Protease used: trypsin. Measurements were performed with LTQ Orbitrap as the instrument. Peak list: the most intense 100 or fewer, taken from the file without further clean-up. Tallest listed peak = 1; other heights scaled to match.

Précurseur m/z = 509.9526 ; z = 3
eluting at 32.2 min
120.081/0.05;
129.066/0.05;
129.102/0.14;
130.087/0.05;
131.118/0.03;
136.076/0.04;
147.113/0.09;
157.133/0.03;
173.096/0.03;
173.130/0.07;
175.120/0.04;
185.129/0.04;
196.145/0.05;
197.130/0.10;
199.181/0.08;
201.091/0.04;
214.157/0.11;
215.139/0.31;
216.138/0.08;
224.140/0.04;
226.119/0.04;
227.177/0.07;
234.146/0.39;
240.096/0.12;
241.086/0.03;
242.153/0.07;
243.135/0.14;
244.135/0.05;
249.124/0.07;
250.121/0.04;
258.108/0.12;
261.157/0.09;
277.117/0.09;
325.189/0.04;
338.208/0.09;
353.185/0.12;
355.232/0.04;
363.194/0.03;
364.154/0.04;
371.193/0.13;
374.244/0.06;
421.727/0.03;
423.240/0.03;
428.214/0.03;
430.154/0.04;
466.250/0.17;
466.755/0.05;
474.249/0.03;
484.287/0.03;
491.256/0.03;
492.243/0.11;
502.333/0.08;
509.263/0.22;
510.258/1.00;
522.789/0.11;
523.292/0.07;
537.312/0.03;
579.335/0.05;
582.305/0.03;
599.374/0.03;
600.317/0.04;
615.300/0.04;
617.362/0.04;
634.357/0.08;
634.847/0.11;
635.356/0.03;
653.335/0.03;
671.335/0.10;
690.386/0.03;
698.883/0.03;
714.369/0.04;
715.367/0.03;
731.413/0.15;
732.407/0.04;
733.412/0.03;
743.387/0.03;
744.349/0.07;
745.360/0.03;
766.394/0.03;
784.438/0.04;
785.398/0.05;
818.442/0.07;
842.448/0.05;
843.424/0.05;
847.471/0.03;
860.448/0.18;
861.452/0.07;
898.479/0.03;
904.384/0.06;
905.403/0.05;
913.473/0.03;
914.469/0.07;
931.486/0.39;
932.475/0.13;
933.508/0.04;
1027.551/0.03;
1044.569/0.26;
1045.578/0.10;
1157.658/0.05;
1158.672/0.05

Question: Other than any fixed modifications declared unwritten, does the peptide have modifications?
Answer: No, none.

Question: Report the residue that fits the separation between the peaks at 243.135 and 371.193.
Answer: The peaks are 128.058 apart, matching glutamine (Q) with residue mass 128.059.

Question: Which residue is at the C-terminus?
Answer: That is lysine (K).

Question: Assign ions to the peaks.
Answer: 147.113 y1 +K, 261.157 y2 +N, 374.244 y3 +L, 502.333 y4 +K, 617.362 y5 +D, 731.413 y6 +N, 860.448 y7 +E, 931.486 y8 +A, 466.250 y8++, 1044.569 y9 +L, 522.789 y9++, 1157.658 y10 +L, 579.335 y10++, 243.135 b2 +IE, 371.193 b3 +Q, 484.287 b4 +L, 634.357 b11++, 129.102 y1-H2O, 130.087 y1-NH3, 244.135 y2-NH3, 714.369 y6-NH3, 842.448 y7-H2O, 843.424 y7-NH3, 421.727 y7-H2O++, 913.473 y8-H2O, 914.469 y8-NH3, 1027.551 y9-NH3, 634.847 y11-NH3++, 698.883 y12-H2O++, 353.185 b3-H2O, 215.139 a2, 157.133 int. LA-CO, 185.129 int. LA, 199.181 int. LL-CO, 214.157 int. QL-CO, 227.177 int. LL, 240.096 int. EQ-H2O, 242.153 int. QL, 258.108 int. EQ, 428.214 int. LAEN, 466.755 y8++ isotope, 523.292 y9++ isotope, 715.367 y6-NH3 isotope, 861.452 y7 isotope, 1045.578 y9 isotope

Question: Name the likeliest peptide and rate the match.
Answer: IEQLLAENDKLNK [confident, 99%]

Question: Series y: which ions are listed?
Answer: y1, y2, y3, y4, y5, y6, y7, y8, y9 and y10.